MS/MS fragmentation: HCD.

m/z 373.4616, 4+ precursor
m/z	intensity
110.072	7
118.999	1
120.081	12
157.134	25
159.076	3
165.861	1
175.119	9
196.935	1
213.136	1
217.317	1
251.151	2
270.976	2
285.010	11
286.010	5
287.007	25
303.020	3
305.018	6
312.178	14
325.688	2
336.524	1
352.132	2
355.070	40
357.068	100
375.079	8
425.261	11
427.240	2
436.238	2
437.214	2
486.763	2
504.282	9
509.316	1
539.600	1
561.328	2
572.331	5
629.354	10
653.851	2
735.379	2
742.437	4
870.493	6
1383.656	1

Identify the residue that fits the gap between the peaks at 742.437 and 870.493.
The interval measures 128.056 and matches glutamine (Q), residue mass 128.059.

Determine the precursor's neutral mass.
That works out to 1489.817 Da: (m/z − 1.00728) × 4.

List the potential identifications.
AIDAIHQLGFIHR
Estimated confidence: 99%

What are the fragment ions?
| m/z | ion |
|---|---|
| 110.072 | immonium H |
| 120.081 | immonium F |
| 157.134 | a2 |
| 175.119 | y1 |
| 213.136 | y3(2+) |
| 312.178 | y2 |
| 336.524 | y8(3+) |
| 425.261 | y3 |
| 427.240 | y7-NH3(2+) |
| 436.238 | y11(3+) |
| 437.214 | DAIH internal |
| 504.282 | y8(2+) |
| 572.331 | y4 |
| 629.354 | y5 |
| 653.851 | y11(2+) |
| 742.437 | y6 |
| 870.493 | y7 |

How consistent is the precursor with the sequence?
The calculated m/z comes out at 373.4611, for an error of +1.3 ppm.

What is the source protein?
Serine/threonine-protein kinase 38-like (STK38L, Q9Y2H1), residues 200 to 212.

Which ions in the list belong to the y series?
y1, y2, y3, y4, y5, y6, y7, y8 and y11.

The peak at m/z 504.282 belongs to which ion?
The peak at m/z 504.282 is y8(2+): the last 8 residues (HQLGFIHR), charge 2+.